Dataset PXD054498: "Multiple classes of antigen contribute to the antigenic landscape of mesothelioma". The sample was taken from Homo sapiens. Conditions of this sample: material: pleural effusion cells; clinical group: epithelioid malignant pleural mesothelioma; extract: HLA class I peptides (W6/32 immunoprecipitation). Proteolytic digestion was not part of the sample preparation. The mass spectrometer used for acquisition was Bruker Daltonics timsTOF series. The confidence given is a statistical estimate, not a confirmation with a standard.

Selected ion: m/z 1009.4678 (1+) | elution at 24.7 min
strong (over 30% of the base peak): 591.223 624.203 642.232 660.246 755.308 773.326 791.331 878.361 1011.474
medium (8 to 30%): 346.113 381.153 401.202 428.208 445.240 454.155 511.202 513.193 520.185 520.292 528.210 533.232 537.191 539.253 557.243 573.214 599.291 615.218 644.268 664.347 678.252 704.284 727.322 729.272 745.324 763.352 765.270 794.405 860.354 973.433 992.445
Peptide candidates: {"SEESGTSISL": 0.99}
Modified residues: none | Molecular formula: C40H68N10O20 | Share of listed intensity explained: 45% | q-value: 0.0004 | Order not shown by the fragments: S1-E3, S4-G5
Ion assignments:
* 346.113 = b3
* 520.292 = y5
* 573.214 = b6-H2O
* 591.223 = b6
* 660.246 = b7-H2O
* 664.347 = y7
* 678.252 = b7
* 773.326 = b8-H2O
* 791.331 = b8
* 860.354 = b9-H2O
* 878.361 = b9
* 992.445 = parent-NH3